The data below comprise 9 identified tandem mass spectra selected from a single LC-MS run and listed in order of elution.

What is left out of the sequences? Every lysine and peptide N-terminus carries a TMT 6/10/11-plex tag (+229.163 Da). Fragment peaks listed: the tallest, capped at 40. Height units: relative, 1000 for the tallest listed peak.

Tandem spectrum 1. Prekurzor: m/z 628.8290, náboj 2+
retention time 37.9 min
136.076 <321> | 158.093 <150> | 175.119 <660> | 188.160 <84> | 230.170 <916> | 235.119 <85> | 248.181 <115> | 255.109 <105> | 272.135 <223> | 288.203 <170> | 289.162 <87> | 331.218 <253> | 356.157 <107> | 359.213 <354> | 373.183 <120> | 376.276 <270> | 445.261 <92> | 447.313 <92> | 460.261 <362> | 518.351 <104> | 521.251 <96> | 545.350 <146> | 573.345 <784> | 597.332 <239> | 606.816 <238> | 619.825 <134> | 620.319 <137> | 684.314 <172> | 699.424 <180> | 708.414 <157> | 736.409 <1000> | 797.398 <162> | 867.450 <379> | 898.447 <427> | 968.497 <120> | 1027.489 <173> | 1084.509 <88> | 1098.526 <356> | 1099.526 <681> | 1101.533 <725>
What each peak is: y1 = 175.119, y2 = 289.162, y4 = 521.251, y5 = 684.314, y6 = 797.398, y7 = 898.447, b1 = 359.213, b2 = 460.261, b3 = 573.345, b4 = 736.409, b5 = 867.450, b6 = 968.497, y1-NH3 = 158.093, y2-NH3 = 272.135, y3-NH3 = 373.183, a1 = 331.218, a3 = 545.350, a4 = 708.414, p-H2O++ = 619.825, p-NH3++ = 620.319, imm(Y) = 136.076, whole tag = 230.170
Assignment: ETLYMTNR
ID confidence: 0.99
Bonds covered: 7 of 7 | Neutral mass: 1255.643 Da

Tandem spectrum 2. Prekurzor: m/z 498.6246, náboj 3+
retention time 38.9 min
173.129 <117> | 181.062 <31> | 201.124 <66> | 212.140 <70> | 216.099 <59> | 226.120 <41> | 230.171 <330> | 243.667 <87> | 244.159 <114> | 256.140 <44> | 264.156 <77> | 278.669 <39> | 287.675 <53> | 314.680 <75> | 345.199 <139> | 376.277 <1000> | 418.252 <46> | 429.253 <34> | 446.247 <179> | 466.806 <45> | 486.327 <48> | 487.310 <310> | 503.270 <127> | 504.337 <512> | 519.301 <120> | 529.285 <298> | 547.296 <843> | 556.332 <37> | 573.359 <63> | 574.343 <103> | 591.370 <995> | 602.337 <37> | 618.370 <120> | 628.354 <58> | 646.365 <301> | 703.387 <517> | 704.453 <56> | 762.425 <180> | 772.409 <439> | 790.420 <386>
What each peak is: y1 = 376.277, y2 = 504.337, y3 = 591.370, y4 = 704.453, b1 = 345.199, b2 = 446.247, b3 = 547.296, b4 = 646.365, b5 = 703.387, b6 = 790.420, y2-H2O = 486.327, y2-NH3 = 487.310, y2-NH3++ = 244.159, y3-H2O = 573.359, y3-NH3 = 574.343, y3-NH3++ = 287.675, b3-H2O = 529.285, b4-H2O = 628.354, b6-H2O = 772.409, a2 = 418.252, a3 = 519.301, a4 = 618.370, a6 = 762.425, internal TV-CO = 173.129, internal TV = 201.124, internal SQ = 216.099, whole tag = 230.171
Assignment: DTTVGSLSQK
ID confidence: 0.99
Bonds covered: 9 of 9 | From protein: 26S proteasome non-ATPase regulatory subunit 7 (Rpn8, P26270) | Location: 184-193 | Neutral mass: 1492.852 Da

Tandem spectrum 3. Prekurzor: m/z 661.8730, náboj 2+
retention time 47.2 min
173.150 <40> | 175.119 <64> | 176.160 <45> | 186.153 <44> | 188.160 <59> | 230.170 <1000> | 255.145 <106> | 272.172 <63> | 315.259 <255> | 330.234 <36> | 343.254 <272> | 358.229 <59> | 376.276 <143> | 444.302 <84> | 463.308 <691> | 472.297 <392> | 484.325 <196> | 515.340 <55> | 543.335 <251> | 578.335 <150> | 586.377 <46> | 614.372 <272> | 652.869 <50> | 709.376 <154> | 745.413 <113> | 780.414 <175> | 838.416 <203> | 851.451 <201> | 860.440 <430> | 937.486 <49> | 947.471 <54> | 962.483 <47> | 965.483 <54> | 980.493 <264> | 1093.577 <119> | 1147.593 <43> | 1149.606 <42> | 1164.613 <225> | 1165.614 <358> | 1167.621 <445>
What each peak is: y1 = 376.276, y2 = 463.308, y3 = 578.335, y4 = 709.376, y5 = 780.414, y6 = 851.451, y7 = 980.493, b1 = 343.254, b2 = 472.297, b3 = 543.335, b4 = 614.372, b5 = 745.413, b6 = 860.440, b7 = 947.471, y7-H2O = 962.483, a1 = 315.259, a2 = 444.302, a3 = 515.340, a4 = 586.377, p-H2O++ = 652.869, whole tag = 230.170
Assignment: IEAAMDSK
ID confidence: 0.99
Bonds covered: 7 of 7 | From protein: Protein phosphatase PP2A regulatory subunit A (Pp2A-29B, M9NDI6) | Location: 609-616 | Neutral mass: 1321.731 Da

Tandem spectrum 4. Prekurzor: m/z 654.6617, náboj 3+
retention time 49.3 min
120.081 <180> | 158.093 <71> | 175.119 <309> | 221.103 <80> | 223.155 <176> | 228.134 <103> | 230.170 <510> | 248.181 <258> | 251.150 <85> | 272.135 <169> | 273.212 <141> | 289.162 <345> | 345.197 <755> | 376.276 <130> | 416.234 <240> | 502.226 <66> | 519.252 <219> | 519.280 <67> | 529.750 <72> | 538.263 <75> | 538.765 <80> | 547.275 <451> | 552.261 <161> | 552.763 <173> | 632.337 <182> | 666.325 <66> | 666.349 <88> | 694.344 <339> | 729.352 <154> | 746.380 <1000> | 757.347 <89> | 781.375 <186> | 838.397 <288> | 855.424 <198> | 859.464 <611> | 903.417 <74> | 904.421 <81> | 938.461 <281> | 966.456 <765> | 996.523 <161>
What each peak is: y1 = 175.119, y2 = 289.162, y4 = 519.252, y5 = 632.337, y6 = 746.380, y7 = 859.464, y8 = 996.523, b1 = 345.197, b2 = 416.234, b3 = 547.275, b4 = 694.344, b5 = 781.375, b6 = 838.397, b7 = 966.456, b8++ = 552.261, y1-NH3 = 158.093, y2-NH3 = 272.135, y4-NH3 = 502.226, y6-NH3 = 729.352, a3 = 519.280, a4 = 666.349, a7 = 938.461, internal HI-CO = 223.155, internal IN = 228.134, internal HI = 251.150, imm(F) = 120.081, whole tag = 230.170, b8++ 13C = 552.763
Assignment: DAMFSGQHINITENR
ID confidence: 0.99
Bonds covered: 13 of 14 | From protein: Glucose-6-phosphate isomerase (Pgi, P52029) | Location: 87-101 | Neutral mass: 1960.963 Da

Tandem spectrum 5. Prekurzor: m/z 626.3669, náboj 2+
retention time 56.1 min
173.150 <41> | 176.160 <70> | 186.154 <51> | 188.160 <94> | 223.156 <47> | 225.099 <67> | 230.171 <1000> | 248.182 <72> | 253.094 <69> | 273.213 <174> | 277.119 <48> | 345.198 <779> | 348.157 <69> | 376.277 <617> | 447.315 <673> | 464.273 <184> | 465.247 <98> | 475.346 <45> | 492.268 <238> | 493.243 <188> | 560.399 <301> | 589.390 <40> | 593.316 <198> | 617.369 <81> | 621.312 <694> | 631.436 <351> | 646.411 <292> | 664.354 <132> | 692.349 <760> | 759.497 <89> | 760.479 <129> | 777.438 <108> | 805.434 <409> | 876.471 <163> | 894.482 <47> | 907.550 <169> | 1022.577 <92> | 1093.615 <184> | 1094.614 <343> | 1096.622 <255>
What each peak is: y1 = 376.277, y2 = 447.315, y3 = 560.399, y4 = 631.436, y5 = 760.479, y6 = 907.550, b1 = 345.198, b2 = 492.268, b3 = 621.312, b4 = 692.349, b5 = 805.434, b6 = 876.471, a2 = 464.273, a3 = 593.316, a4 = 664.354, a5 = 777.438, p-H2O++ = 617.369, internal FE = 277.119, internal FEA = 348.157, whole tag = 230.171
Assignment: DFEAIAK
ID confidence: 0.90
Bonds covered: 6 of 6 | Neutral mass: 1250.719 Da

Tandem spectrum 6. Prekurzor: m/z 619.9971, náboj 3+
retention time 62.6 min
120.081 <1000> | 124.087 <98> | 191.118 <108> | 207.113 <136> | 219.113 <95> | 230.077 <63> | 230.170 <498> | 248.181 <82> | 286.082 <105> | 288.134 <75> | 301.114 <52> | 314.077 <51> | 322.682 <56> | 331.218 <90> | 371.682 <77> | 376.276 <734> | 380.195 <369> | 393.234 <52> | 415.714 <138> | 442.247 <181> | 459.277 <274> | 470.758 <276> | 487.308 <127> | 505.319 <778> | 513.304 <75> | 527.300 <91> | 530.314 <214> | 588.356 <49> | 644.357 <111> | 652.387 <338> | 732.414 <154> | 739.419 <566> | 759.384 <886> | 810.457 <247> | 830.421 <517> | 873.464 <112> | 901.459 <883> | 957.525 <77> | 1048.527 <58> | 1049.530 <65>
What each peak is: y1 = 376.276, y2 = 505.319, y3 = 652.387, y4 = 739.419, y5 = 810.457, y6 = 957.525, b1 = 331.218, b2 = 459.277, b3 = 530.314, b4 = 644.357, b5 = 759.384, b6 = 830.421, b7 = 901.459, b8 = 1048.527, y2-H2O = 487.308, b2-NH3 = 442.247, a7 = 873.464, internal AF-CO = 191.118, internal AF = 219.113, internal ND = 230.077, internal AND = 301.114, imm(F) = 120.081, whole tag = 230.170, b8 13C = 1049.530
Assignment: TQANDAAFASFEK
ID confidence: 0.99
Bonds covered: 12 of 12 | From protein: LD23875p (Dmel\CG10565, Q9VP77) | Location: 500-512 | Neutral mass: 1856.969 Da

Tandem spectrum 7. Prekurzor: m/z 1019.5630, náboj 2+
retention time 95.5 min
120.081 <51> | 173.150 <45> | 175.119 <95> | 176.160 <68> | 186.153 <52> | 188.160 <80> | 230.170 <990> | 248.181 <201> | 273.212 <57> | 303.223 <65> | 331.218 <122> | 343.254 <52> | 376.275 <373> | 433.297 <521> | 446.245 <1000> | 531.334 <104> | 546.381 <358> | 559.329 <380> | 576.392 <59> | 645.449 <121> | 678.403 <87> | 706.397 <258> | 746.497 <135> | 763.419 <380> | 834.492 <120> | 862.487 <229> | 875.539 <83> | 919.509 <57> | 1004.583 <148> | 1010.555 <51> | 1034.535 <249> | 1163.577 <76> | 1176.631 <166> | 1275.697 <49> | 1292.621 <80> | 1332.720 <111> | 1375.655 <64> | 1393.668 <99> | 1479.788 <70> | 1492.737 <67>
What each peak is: y1 = 376.275, y2 = 433.297, y3 = 546.381, y4 = 645.449, y5 = 746.497, y6 = 875.539, y7 = 1004.583, y9 = 1176.631, y10 = 1275.697, y11 = 1332.720, y12 = 1479.788, b1 = 331.218, b2 = 446.245, b3 = 559.329, b4 = 706.397, b5 = 763.419, b6 = 862.487, b7 = 919.509, b8 = 1034.535, b9 = 1163.577, b10 = 1292.621, b11 = 1393.668, b12 = 1492.737, b11-H2O = 1375.655, a1 = 303.223, a3 = 531.334, a4 = 678.403, a6 = 834.492, p-H2O++ = 1010.555, imm(F) = 120.081, whole tag = 230.170
Assignment: TDIFGVGDEETVIGK
ID confidence: 0.99
Bonds covered: 14 of 14 | From protein: Splicing factor 3A subunit 1 (Sf3a1, Q9VEP9) | Location: 482-496 | Neutral mass: 2037.111 Da

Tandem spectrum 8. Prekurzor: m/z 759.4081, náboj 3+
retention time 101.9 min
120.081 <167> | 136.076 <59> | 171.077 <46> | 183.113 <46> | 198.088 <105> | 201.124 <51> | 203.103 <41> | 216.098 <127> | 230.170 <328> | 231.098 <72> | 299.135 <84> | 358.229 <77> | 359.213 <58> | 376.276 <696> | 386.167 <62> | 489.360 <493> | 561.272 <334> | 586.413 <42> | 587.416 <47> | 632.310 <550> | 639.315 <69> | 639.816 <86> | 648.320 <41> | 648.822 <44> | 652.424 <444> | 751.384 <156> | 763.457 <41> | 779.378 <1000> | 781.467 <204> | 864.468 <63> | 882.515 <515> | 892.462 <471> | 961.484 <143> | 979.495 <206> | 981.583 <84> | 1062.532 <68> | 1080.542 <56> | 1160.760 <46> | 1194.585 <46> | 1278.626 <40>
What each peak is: y1 = 376.276, y2 = 489.360, y3 = 652.424, y4 = 781.467, y5 = 882.515, y6 = 981.583, b1 = 359.213, b3 = 561.272, b4 = 632.310, b5 = 779.378, b6 = 892.462, b7 = 979.495, b8 = 1080.542, b9 = 1194.585, y4-H2O = 763.457, b7-H2O = 961.484, b8-H2O = 1062.532, a5 = 751.384, a6 = 864.468, internal LS-H2O = 183.113, internal TN-H2O = 198.088, internal LS = 201.124, internal TE-CO = 203.103, internal TN = 216.098, internal TE = 231.098, imm(F) = 120.081, imm(Y) = 136.076, whole tag = 230.170
Assignment: ESDAFLSTNTVTEYLK
ID confidence: 0.99
Bonds covered: 14 of 15 | Neutral mass: 2275.202 Da

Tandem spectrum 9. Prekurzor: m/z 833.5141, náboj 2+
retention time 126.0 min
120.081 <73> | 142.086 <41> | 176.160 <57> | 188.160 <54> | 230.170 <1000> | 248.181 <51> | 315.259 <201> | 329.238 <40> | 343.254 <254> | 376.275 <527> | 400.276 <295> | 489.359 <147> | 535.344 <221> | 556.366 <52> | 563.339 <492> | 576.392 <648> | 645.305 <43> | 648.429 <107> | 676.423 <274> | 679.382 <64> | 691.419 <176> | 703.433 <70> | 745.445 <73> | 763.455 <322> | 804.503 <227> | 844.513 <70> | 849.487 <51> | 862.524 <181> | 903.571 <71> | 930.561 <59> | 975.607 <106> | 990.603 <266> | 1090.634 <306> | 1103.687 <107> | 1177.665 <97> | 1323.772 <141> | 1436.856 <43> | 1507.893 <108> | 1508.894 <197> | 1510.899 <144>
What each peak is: y1 = 376.275, y2 = 489.359, y3 = 576.392, y4 = 691.419, y5 = 804.503, y6 = 903.571, y7 = 990.603, y8 = 1103.687, y10 = 1323.772, b1 = 343.254, b2 = 400.276, b3 = 563.339, b4 = 676.423, b5 = 763.455, b6 = 862.524, b7 = 975.607, b8 = 1090.634, b9 = 1177.665, b5-H2O = 745.445, b6-H2O = 844.513, a1 = 315.259, a3 = 535.344, a4 = 648.429, whole tag = 230.170
Assignment: LGYISVLDSLK
ID confidence: 0.99
Bonds covered: 10 of 10 | From protein: Ankyrin 2, isoform U (Ank2, M9MRX4) | Location: 776-786 | Neutral mass: 1665.014 Da

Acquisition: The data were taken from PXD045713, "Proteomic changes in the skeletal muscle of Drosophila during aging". Species of origin: Drosophila melanogaster. The sample: run type: fraction series; strain: w1118; material: thorax (skeletal muscle), male; mixed conditions: age 1 week and 8 weeks; fraction: 15. For digestion, trypsin was used. Measured on Orbitrap Fusion (HCD).